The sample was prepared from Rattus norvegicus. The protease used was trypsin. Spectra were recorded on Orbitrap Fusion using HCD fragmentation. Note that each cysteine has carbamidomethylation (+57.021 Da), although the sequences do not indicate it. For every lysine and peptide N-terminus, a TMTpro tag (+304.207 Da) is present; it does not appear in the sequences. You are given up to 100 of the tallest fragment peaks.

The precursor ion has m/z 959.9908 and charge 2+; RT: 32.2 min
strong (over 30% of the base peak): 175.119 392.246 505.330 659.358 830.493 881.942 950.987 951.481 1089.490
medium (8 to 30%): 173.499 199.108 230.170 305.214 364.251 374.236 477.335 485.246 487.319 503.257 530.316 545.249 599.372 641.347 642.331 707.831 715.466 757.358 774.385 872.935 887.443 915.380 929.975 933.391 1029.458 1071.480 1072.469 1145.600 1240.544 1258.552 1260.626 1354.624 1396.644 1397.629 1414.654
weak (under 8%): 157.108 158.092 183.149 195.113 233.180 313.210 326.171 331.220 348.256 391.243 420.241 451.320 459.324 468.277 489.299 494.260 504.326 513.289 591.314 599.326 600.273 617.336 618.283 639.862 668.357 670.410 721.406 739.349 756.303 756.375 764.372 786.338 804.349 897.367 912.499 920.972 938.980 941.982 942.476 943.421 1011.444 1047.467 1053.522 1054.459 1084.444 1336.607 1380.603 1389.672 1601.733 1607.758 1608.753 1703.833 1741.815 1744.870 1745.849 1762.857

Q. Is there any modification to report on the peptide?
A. None to report.

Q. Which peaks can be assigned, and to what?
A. 175.119 y1; 331.220 y2; 530.316 y4; 659.358 y5; 774.385 y6; 1089.490 y9; 545.249 y9^2; 1414.654 y12; 707.831 y12^2; 764.372 y13^2; 392.246 b1; 505.330 b2; 715.466 b4; 830.493 b5; 1145.600 b8; 1260.626 b9; 1389.672 b10; 1744.870 b13; 872.935 b13^2; 157.108 y1-H2O; 158.092 y1-NH3; 313.210 y2-H2O; 513.289 y4-NH3; 641.347 y5-H2O; 642.331 y5-NH3; 756.375 y6-H2O; 757.358 y6-NH3; 943.421 y8-NH3; 1071.480 y9-H2O; 1072.469 y9-NH3; 1396.644 y12-H2O; 1397.629 y12-NH3; 487.319 b2-H2O; 364.251 a1; 477.335 a2; 950.987 p-H2O^2; 951.481 p-NH3^2; 326.171 internal PLD; 485.246 internal EAQR; 305.214 intact tag

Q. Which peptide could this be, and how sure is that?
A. SIPLDEGEDEAQRR
Certainty: 99%
Close rivals: none close

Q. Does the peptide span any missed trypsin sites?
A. 1 left uncut: after R13.

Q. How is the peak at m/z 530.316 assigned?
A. The signal at m/z 530.316 is annotated y4: the last 4 residues (AQRR), charge 1+.

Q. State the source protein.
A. Cytoplasmic dynein 1 heavy chain 1 (rCG_27764, A6KBM2), residues 2382 to 2395; it is shared, with other genes numbering 1.

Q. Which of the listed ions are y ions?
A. y1, y2, y4, y5, y6, y9, y12 and y13.